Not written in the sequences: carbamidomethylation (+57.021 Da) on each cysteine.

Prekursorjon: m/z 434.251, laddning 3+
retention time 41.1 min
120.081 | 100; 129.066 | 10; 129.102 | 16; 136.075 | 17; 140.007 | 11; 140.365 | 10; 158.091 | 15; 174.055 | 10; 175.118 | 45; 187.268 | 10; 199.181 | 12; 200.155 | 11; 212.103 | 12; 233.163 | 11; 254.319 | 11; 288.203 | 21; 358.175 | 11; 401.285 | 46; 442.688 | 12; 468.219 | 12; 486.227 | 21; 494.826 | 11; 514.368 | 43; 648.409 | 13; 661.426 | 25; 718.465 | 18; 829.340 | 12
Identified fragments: y1 = 175.118, y2 = 288.203, y3 = 401.285, y4 = 514.368, y6 = 718.465, b3 = 358.175, b4 = 486.227, y1-NH3 = 158.091, b4-H2O = 468.219, immonium F = 120.081
Top hit: QQTQPGFILLR (almost certain, 99%)
Calculated mass: 1299.7299 Da
Share of listed intensity explained: 61%
Bonds covered: 7 of 10
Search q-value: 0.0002
From protein: Telomere length regulation protein TEL2 homolog (TELO2, Q9Y4R8)
Protein's organism: Homo sapiens
Order not shown by the fragments: Q1-T3, G6-F7

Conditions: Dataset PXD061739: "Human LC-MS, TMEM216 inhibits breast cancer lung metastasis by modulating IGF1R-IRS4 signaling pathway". The material is from Homo sapiens. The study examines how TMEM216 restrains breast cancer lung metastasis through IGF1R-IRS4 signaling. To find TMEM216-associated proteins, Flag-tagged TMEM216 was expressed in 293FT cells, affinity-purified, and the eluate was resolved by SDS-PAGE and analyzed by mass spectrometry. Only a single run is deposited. Experimental condition: strain: 293FT; material: cells; genotype: Flag-TMEM216 expression; treatment: Flag pull-down, bait TMEM216; extract: anti-Flag affinity eluate, SDS-PAGE gel band. For digestion, trypsin was used. Instrument: Q Exactive, HCD.